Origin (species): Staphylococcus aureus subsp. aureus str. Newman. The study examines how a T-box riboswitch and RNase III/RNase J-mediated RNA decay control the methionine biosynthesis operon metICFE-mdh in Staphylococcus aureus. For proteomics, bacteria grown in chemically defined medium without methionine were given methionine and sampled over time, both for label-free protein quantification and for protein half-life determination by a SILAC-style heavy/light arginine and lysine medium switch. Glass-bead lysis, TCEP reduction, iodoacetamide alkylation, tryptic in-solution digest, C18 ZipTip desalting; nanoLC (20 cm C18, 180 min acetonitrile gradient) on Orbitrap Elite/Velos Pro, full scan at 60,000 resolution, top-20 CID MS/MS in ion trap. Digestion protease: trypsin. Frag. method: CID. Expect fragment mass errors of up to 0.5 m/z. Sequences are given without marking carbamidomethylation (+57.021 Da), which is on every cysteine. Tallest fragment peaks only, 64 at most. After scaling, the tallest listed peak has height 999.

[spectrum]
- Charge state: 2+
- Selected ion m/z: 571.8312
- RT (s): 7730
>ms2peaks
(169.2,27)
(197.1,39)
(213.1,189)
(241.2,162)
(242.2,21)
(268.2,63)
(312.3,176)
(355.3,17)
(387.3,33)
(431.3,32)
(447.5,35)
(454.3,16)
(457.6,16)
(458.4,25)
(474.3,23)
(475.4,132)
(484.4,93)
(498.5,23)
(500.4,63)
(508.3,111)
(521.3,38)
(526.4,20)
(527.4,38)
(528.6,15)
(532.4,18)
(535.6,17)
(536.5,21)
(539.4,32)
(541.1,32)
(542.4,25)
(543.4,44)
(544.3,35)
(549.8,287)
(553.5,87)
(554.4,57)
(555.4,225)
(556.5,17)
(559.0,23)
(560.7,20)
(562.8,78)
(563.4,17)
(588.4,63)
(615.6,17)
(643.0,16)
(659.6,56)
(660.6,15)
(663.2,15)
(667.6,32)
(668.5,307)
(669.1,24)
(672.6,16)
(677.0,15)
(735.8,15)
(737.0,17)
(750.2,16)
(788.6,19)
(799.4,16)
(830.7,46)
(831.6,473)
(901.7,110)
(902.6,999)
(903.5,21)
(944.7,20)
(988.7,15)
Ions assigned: {"355.3": "y3", "484.4": "y4", "831.6": "y7", "312.3": "b3", "659.6": "b6", "788.6": "b7", "901.7": "b8", "988.7": "b9", "667.6": "y6-17", "431.3": "a4", "660.6": "b6 13C"}
Ranked matches: {"LTPFSLEISK[Label:13C(6)15N(2)]": "probable"}
Modifications: a heavy SILAC label on K10; Calculated mass: 1141.6474 Da; Explained intensity: 22%; Bonds covered: 5 of 9; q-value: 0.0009; Neutral mass: 1141.648 Da